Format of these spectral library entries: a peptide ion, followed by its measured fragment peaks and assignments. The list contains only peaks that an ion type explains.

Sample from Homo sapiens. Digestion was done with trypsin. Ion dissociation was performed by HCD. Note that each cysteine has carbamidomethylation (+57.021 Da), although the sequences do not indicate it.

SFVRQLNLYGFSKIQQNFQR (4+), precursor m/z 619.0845
120.082 299 imm(F)
136.076 499 imm(Y)
175.119 132 y1
207.113 460 a2
216.135 96 internal SK
235.109 107 b2
490.275 88 b4
574.814 148 y9^2+
648.347 140 y10^2+
648.848 141 y10^2+ iso1
676.860 999 y11^2+
731.430 157 b6
747.064 102 y18^3+
758.392 581 y12^2+
820.401 475 y6
845.462 695 b7
930.556 138 a8
933.498 348 y7
958.549 366 b8
Reliability: 0.99

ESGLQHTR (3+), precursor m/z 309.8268
101.071 229 imm(Q)
102.055 138 a1
110.072 511 imm(H)
112.087 56 imm(R-NH3)
117.066 63 internal SG-CO
143.118 999 internal GL-CO
145.061 77 internal SG
158.092 74 y1-NH3
171.112 207 internal GL
175.119 584 y1
189.087 61 a2
198.111 73 y3-H2O^2+
199.071 282 b2-H2O
207.116 200 y3^2+
242.150 76 internal LQ
262.140 678 y4-H2O^2+
262.632 623 y4-NH3^2+
266.812 81 y7^3+
271.146 153 y4^2+
276.166 539 y2
327.687 242 y5^2+
347.193 97 y6-H2O^2+
347.687 109 y6-NH3^2+
356.198 656 y6^2+
390.709 73 y7-H2O^2+
395.214 92 y3-H2O
399.715 173 y7^2+
413.225 822 y3
523.272 104 y4-H2O
524.258 300 y4-NH3
541.284 673 y4
Reliability: 0.99